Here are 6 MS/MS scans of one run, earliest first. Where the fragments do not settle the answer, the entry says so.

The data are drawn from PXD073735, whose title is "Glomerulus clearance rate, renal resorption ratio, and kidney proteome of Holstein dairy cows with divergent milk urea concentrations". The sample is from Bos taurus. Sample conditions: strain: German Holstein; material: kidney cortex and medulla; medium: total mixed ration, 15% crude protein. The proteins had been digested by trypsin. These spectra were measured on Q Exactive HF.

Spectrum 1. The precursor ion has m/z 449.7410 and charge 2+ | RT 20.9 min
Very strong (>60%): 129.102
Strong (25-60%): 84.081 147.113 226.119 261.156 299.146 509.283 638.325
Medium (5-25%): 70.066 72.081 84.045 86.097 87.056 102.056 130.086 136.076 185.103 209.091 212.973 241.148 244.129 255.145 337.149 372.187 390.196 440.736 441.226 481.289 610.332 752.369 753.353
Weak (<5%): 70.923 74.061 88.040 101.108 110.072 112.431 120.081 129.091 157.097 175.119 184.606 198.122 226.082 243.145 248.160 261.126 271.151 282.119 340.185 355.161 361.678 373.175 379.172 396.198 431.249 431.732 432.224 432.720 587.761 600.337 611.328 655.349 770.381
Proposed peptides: {"[Formyl]-RNPLENK": "90%"}
Peak annotations: 70.066 is immonium P | 84.045 is immonium E-H2O | 84.081 is immonium K-NH3 | 86.097 is immonium L/I | 87.056 is immonium N | 101.108 is immonium K | 102.056 is immonium E | 129.102 is y1-H2O+ | 130.086 is y1-NH3+ | 147.113 is y1+ | 185.103 is b1+ | 243.145 is y2-H2O+ | 244.129 is y2-NH3+ | 255.145 is b4++ | 261.156 is y2+ | 271.151 is a2+ | 282.119 is b2-NH3+ | 299.146 is b2+ | 340.185 is int PLE | 372.187 is y3-H2O+ | 373.175 is y3-NH3+ | 379.172 is b3-NH3+ | 390.196 is y3+ | 396.198 is b3+ | 440.736 is p-H2O++ | 441.226 is p-NH3++ | 481.289 is a4+ | 509.283 is b4+ | 600.337 is y5+ | 610.332 is a5+ | 638.325 is b5+ | 752.369 is b6+

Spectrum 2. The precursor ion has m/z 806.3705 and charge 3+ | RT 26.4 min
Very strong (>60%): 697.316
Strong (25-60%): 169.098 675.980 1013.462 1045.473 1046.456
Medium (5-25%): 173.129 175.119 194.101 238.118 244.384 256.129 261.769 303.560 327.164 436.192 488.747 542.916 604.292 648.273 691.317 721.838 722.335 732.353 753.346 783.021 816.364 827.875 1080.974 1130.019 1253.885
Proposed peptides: {"ASPAPGSGHPDGPGTHLEM[Oxidation]NSLDR isolated at M+1": "55%", "ASPAPGSGHPDGP[Oxidation]GTHLEMNSLDR isolated at M+1": "5%", "none of these": "40%"}
Too few site-determining ions to place the modification firmly.
Peak annotations for the leading candidate: 175.119 is y1+ | 238.118 is b3-H2O+ | 256.129 is b3+ | 327.164 is b4+ | 436.192 is int PGSGH | 721.838 is y13++ | 722.335 is y13++ isotope | 753.346 is y22+++ | 827.875 is y15++ | 1013.462 is b12-H2O+ | 1045.473 is y20++ | 1080.974 is y21++

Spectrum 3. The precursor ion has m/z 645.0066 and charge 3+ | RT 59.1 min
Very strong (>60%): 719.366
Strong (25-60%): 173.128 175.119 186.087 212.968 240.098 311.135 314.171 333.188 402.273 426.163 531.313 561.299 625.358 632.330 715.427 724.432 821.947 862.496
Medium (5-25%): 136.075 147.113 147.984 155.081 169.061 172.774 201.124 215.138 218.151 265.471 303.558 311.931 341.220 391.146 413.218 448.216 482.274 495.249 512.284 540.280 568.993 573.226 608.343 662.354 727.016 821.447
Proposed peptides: {"QGVQVLVSTSDVSALDGTR isolated at M+1": "99%"}
Peak annotations: 169.061 is b2-NH3+ | 175.119 is y1+ | 186.087 is b2+ | 333.188 is y3+ | 341.220 is int QVL | 391.146 is int STSD | 413.218 is b4+ | 448.216 is y4+ | 495.249 is b5-NH3+ | 512.284 is b5+ | 561.299 is y5+ | 608.343 is b6-NH3+ | 625.358 is b6+ | 632.330 is y6+ | 719.366 is y7+ | 724.432 is b7+

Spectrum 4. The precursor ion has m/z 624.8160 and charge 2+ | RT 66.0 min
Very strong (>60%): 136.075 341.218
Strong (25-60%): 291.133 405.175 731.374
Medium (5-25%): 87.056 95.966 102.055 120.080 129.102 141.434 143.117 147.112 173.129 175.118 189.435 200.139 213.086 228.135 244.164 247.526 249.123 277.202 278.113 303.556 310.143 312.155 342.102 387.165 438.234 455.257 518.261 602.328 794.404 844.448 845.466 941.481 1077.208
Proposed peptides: {"[Formyl]-VYNIEFNPPK": "85%", "none of these": "15%"}
Peak annotations: 87.056 is immonium N | 102.055 is immonium E | 120.080 is immonium F | 129.102 is y1-H2O+ | 136.075 is immonium Y | 147.112 is y1+ | 200.139 is int NI-CO | 228.135 is int NI | 244.164 is y2+ | 278.113 is int YN | 291.133 is b2+ | 341.218 is y3+ | 387.165 is b3-H2O+ | 405.175 is b3+ | 438.234 is y4-NH3+ | 455.257 is y4+ | 518.261 is b4+ | 602.328 is y5+ | 731.374 is y6+ | 844.448 is y7+ | 941.481 is y8-NH3+

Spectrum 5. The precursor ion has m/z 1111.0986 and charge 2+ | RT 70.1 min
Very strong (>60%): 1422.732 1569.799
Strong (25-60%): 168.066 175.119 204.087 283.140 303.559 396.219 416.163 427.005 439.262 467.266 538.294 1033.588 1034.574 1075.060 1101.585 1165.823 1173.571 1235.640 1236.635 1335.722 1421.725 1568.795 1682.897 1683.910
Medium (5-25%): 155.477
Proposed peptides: {"APGQLALFSVSDKNGLVEFAR isolated at M+2": "80%", "APGQLALFSVSDKN[Deamidated]GLVEFAR isolated at M+1": "5%"}
The extra dalton could be deamidation or an isotope peak.
Peak annotations for the leading candidate: 175.119 is y1+ | 283.140 is int PGQ | 439.262 is a5+ | 467.266 is b5+ | 538.294 is b6+ | 1033.588 is y9+ | 1101.585 is p-NH3++ | 1235.640 is y11+ | 1236.635 is y11+ isotope | 1421.725 is y13+ | 1422.732 is y13+ isotope | 1568.795 is y14+ | 1569.799 is y14+ isotope

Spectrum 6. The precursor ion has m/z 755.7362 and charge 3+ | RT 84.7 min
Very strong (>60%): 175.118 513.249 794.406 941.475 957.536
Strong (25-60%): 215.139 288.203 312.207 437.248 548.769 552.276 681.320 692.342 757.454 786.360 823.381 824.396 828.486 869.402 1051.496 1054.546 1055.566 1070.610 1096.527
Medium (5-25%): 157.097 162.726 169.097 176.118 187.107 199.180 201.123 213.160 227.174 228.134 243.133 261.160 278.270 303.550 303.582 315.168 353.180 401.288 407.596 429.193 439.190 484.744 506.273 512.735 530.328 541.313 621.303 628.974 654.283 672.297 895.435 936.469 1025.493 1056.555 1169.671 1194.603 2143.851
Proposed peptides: {"EQAGASGAPSPAAVLEAVQELLR isolated at M+1": "90%"}
Peak annotations: 175.118 is y1+ | 288.203 is y2+ | 353.180 is int APSP | 401.288 is y3+ | 439.190 is b5-H2O+ | 530.328 is y4+ | 654.283 is b8-H2O+ | 672.297 is b8+ | 757.454 is y6+ | 828.486 is y7+ | 957.536 is y8+ | 1070.610 is y9+ | 1169.671 is y10+